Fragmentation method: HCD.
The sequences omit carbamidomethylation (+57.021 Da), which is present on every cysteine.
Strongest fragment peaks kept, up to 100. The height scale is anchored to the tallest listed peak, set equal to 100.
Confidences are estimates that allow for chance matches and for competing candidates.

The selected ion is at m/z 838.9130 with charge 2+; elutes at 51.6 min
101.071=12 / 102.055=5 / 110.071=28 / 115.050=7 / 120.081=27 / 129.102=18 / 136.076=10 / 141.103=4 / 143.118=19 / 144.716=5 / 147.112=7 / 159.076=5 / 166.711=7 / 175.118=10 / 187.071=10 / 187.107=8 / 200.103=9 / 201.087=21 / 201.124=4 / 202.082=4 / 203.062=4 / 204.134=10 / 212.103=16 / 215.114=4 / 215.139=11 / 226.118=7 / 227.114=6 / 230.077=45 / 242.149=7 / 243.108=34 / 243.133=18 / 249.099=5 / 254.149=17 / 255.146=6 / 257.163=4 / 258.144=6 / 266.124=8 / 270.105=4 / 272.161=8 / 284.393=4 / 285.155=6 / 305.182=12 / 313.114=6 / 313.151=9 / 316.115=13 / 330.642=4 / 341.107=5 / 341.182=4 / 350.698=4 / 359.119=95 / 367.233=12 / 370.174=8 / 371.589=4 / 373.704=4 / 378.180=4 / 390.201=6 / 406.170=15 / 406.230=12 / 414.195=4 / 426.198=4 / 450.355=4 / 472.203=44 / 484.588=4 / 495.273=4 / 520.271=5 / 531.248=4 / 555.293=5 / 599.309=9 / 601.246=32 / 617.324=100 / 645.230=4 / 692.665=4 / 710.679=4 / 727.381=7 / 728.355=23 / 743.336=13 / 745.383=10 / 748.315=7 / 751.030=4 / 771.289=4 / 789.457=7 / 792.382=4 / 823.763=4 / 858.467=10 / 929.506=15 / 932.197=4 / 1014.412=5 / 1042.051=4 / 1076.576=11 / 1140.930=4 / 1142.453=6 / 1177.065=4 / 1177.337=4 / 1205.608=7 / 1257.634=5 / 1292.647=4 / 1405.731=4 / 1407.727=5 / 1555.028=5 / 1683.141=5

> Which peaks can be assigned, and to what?
147.11 = y1 +K, 204.13 = y2 +G, 305.18 = y3 +T, 406.23 = y4 +T, 520.27 = y5 +N, 617.32 = y6 +P, 745.38 = y7 +Q, 858.47 = y8 +I, 929.51 = y9 +A, 1076.58 = y10 +F, 1205.61 = y11 +E, 230.08 = b2 +(carb)-DA, 359.12 = b3 +E, 472.20 = b4 +L, 601.25 = b5 +E, 748.32 = b6 +F, 129.10 = y1-H2O, 187.11 = y2-NH3, 599.31 = y6-H2O, 727.38 = y7-H2O, 728.36 = y7-NH3, 341.11 = b3-H2O, 202.08 = a2, 159.08 = int TG, 201.09 = int AE, 212.10 = int PN, 215.14 = int EL-CO, 226.12 = int QP, 242.15 = int IQ, 243.13 = int EL, 313.15 = int PNT, 390.20 = int LEF, 414.20 = int PNTT, 101.07 = imm Q, 102.06 = imm E, 120.08 = imm F

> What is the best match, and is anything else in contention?
  (carb)-DAELEFAIQPNTTGK [0.99]

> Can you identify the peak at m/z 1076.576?
The annotation at m/z 1076.576 is y10, which stands for the last 10 residues (FAIQPNTTGK), charge 1+.

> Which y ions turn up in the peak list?
y1, y2, y3, y4, y5, y6, y7, y8, y9, y10 and y11.